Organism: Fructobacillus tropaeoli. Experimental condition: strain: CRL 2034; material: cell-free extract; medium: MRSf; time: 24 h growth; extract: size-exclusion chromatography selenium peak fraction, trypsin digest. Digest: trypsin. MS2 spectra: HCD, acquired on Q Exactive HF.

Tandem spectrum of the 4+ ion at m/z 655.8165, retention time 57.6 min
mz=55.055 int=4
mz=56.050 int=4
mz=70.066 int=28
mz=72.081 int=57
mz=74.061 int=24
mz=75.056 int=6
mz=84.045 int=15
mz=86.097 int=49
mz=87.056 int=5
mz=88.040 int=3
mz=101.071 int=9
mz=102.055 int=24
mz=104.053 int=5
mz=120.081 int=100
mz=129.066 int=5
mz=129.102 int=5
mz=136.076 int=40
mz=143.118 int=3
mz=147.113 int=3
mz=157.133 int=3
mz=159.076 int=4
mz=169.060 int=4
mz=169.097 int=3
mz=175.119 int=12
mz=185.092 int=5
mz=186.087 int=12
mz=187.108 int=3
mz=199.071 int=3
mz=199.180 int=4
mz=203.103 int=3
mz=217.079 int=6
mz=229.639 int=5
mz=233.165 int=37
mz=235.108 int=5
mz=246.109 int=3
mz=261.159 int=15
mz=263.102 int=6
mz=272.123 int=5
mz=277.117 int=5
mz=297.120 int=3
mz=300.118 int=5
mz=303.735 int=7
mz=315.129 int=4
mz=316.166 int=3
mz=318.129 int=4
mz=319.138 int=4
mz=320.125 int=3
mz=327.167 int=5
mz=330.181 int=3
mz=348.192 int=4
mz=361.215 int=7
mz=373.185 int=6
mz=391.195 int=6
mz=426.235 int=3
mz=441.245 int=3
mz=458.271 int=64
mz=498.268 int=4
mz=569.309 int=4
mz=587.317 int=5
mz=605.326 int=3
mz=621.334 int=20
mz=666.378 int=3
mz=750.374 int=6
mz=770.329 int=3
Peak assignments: Imm-P 70.066, Imm-V 72.081, Imm-T 74.061, Imm-E-H2O 84.045, Imm-L/I 86.097, Imm-D 88.040, Imm-Q 101.071, Imm-E 102.055, Imm-F 120.081, Imm-Y 136.076, int(SA) 159.076, int(SV-H2O) 169.097, y1 175.119, int(PS) 185.092, int(GQ) 186.087, int(SV) 187.108, int(TD-H2O) 199.071, int(TT) 203.103, int(TD) 217.079, y4^2+ 229.639, a2 233.165, int(DF-CO) 235.108, int(SAS) 246.109, b2 261.159, int(DF) 263.102, int(FE) 277.117, int(EGQ-H2O) 297.120, int(TDT-H2O) 300.118, int(EGQ) 315.129, int(TDT) 318.129, b3-H2O 330.181, b3 348.192, y3 361.215, y4-NH3 441.245, y4 458.271, b6-H2O 587.317, b6 605.326, y5 621.334, y6 750.374
Leading candidate: FLSASVVATDTTTDFEGQEYPSVR
Estimated confidence: 90%
Formula: C115H174N28O42; Calculated monoisotopic mass: 2619.2340 Da; Mass error: +1.1 ppm; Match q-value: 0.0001; Organism: Fructobacillus tropaeoli; Measured neutral mass: 2619.237 Da; Residues whose order the peaks leave open: F1-L2, A4-V6, V7-Q18, S22-V23